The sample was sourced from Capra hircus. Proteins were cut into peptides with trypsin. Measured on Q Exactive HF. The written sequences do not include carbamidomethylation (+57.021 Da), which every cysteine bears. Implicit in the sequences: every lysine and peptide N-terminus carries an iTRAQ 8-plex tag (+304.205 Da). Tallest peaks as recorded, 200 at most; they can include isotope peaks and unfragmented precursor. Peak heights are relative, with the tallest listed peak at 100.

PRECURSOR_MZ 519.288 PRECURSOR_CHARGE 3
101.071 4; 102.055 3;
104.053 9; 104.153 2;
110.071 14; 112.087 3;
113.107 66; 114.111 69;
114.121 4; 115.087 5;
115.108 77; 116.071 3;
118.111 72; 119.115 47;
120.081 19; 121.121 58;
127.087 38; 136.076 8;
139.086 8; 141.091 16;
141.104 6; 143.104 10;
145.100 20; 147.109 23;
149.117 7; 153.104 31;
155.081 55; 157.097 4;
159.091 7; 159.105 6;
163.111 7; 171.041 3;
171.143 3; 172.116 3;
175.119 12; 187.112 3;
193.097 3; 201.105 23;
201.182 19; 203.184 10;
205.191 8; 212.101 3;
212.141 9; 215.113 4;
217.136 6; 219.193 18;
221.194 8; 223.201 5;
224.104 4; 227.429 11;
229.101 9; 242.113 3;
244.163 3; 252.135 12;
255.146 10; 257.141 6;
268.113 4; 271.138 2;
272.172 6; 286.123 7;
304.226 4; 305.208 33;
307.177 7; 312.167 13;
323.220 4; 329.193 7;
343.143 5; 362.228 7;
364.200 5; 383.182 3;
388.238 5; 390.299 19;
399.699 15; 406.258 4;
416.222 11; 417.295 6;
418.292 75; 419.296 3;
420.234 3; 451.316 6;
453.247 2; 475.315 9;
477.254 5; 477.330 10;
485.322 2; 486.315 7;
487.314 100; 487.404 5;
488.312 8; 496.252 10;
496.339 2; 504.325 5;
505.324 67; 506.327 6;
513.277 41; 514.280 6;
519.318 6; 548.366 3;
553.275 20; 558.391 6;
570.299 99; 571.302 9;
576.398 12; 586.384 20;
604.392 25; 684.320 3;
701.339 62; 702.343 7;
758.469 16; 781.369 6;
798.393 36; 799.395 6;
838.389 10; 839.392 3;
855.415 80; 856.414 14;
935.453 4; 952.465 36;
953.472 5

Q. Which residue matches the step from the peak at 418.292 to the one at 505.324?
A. Peak-to-peak difference 87.032; matches serine (S), residue mass 87.032.

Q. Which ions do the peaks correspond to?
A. 487.314 [b2-H2O], 570.299 [y6], 855.415 [y9], 115.108 [tag reporter], 418.292 [b1], 118.111 [tag reporter], 114.111 [tag reporter], 505.324 [b2], 113.107 [tag reporter], 701.339 [y7], 121.121 [tag reporter], 155.081 [internal PG], 119.115 [tag reporter], 513.277 [y5], 127.087 [internal PG-CO], 952.465 [y10], 798.393 [y8], 604.392 [b3], 201.105 [internal PM-CO], 553.275 [y6-NH3], 586.384 [b3-H2O], 390.299 [a1], 758.469 [b5], 399.699 [y8^2], 856.414 [y9 13C], 312.167 [y3-NH3], 576.398 [a3], 252.135 [internal PGP], 175.119 [y1], 416.222 [y4], 477.330 [a2], 838.389 [y9-NH3], 255.146 [y2-NH3], 496.252 [y5-NH3], 229.101 [internal PM], 571.302 [y6 13C], 104.053 [immonium M], 488.312 [b2-H2O 13C], 702.343 [y7 13C], 286.123 [internal GPM], 329.193 [y3], 781.369 [y8-NH3], 272.172 [y2], 257.141 [y5^2], 506.327 [b2 13C], 514.280 [y5 13C], 799.395 [y8 13C], 953.472 [y10 13C], 343.143 [internal GPMG], 114.121 [tag reporter], 224.104 [internal GPS-H2O], 684.320 [y7-NH3], 419.296 [b1 13C], 112.087 [immonium R-NH3], 242.113 [internal GPS], 839.392 [y9-NH3 13C]

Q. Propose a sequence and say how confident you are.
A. ISVPGPMGPSGPR
Estimated probability: 0.99

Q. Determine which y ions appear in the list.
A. y1, y2, y3, y4, y5, y6, y7, y8, y9 and y10.

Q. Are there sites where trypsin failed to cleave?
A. The peptide contains none.